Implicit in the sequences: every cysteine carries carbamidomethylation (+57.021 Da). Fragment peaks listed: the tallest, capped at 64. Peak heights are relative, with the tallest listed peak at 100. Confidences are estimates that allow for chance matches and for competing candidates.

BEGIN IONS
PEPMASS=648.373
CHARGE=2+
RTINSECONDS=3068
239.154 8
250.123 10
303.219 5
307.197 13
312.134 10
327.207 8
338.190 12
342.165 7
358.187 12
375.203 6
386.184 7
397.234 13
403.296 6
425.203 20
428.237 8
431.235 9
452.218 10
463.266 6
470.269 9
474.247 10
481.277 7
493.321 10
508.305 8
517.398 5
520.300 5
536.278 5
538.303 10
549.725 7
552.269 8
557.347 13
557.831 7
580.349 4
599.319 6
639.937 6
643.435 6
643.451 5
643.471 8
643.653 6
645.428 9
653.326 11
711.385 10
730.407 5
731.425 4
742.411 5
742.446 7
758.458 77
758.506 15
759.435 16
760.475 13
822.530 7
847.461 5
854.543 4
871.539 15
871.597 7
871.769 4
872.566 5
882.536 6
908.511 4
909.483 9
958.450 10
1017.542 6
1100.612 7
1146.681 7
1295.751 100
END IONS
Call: [-17.0265]-QAEIIDQLVKR
Confidence: highly likely, 90%
Mods: cyclisation to pyroglutamate on the N-terminus
Theoretical neutral mass: 1294.7245 Da
Share of listed intensity explained: 38%
Backbone bonds with an ion: 5 of 10
Neutral mass: 1294.731 Da
Order taken from the database: Q1-A2, E3-I4, Q7-V9, K10-R11
Peak annotations:
| m/z | ion |
|---|---|
| 303.219 | y2 |
| 425.203 | b4 |
| 538.303 | b5 |
| 557.347 | y9++ |
| 643.435 | y5 |
| 653.326 | b6 |
| 758.458 | y6 |
| 871.539 | y7 |
| 1295.751 | precursor |

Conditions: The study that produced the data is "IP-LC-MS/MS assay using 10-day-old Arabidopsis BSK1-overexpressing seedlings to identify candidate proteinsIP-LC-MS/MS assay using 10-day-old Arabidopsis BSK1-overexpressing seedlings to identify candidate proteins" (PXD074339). Sample species: Arabidopsis thaliana. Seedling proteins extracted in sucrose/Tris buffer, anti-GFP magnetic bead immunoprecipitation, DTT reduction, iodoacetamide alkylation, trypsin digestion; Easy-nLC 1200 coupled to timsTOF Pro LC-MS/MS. Conditions of this sample: material: seedlings; time: 10 days; extract: anti-GFP immunoprecipitation. The peptides result from digestion with trypsin. Spectra were acquired by CID fragmentation; the instrument was timsTOF Pro.